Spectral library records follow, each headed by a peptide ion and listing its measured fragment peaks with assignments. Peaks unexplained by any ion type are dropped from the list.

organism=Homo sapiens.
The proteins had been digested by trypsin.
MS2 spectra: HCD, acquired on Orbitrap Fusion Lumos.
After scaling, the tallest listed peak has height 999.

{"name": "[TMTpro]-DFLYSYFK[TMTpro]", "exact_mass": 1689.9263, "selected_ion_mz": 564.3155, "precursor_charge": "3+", "peaks": [[120.0808, 276, "F immonium"], [136.0757, 999, "Y immonium"], [223.1074, 172, "int YS-CO"], [233.0918, 35, "int YS-H2O"], [251.1024, 27, "int YS"], [299.6976, 38, "y_2²⁺"], [305.2141, 59, "tag ion"], [420.2412, 206, "b_1"], [451.3200, 634, "y_1"], [539.3149, 60, "a_2"], [567.3094, 472, "b_2"], [598.3881, 492, "y_2"], [652.3986, 106, "a_3"], [680.3934, 567, "b_3"], [761.4509, 83, "y_3"], [815.4601, 31, "a_4"], [843.4564, 118, "b_4"], [848.4827, 81, "y_4"], [912.4774, 213, "b_5-H2O"], [930.4879, 84, "b_5"]]}
Confidence: confident, 99%

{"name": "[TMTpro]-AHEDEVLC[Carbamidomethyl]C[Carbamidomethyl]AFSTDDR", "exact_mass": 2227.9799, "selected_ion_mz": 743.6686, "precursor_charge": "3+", "peaks": [[110.0713, 38, "H immonium"], [175.1187, 163, "y_1"], [257.1587, 90, "b_2²⁺"], [290.1455, 237, "y_2"], [321.6801, 81, "b_3²⁺"], [376.2513, 91, "b_1"], [379.1935, 513, "b_4²⁺"], [392.1051, 39, "int C[Carbamidomethyl]C[Carbamidomethyl]A"], [434.7094, 32, "b_5-H2O²⁺"], [443.7147, 999, "b_5²⁺"], [484.2431, 31, "b_6-H2O²⁺"], [485.3155, 27, "a_2"], [493.2489, 305, "b_6²⁺"], [506.2200, 37, "y_4"], [513.3103, 110, "b_2"], [549.7908, 61, "b_7²⁺"], [593.2519, 135, "y_5"], [642.3531, 46, "b_3"], [740.3200, 157, "y_6"], [757.3796, 68, "b_4"], [811.3571, 156, "y_7"], [886.4219, 121, "b_5"], [971.3872, 176, "y_8"], [985.4901, 85, "b_6"], [1098.5741, 38, "b_7"], [1114.3975, 31, "y_9-NH3"], [1131.4170, 269, "y_9"], [1244.5011, 200, "y_10"], [1343.5702, 27, "y_11"]]}
Confidence: confident, 99%

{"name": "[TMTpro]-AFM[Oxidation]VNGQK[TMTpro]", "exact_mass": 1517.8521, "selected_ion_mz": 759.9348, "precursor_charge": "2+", "peaks": [[120.0807, 44, "F immonium"], [305.2137, 65, "tag ion"], [348.2563, 66, "a_1"], [376.2513, 188, "b_1"], [451.3195, 213, "y_1"], [495.3245, 145, "a_2"], [523.3191, 133, "b_2"], [579.3779, 43, "y_2"], [606.3574, 66, "b_3-CH4SO"], [636.3997, 134, "y_3"], [670.3548, 61, "b_3"], [705.4261, 51, "b_4-CH4SO"], [727.9338, 999, "p-CH4SO²⁺"], [750.4425, 136, "y_4"], [819.4672, 64, "b_5-CH4SO"], [849.5107, 86, "y_5"], [932.5474, 86, "y_6-CH4SO"], [1004.5469, 75, "b_7-CH4SO"], [1079.6169, 92, "y_7-CH4SO"]]}
Confidence: confident, 99%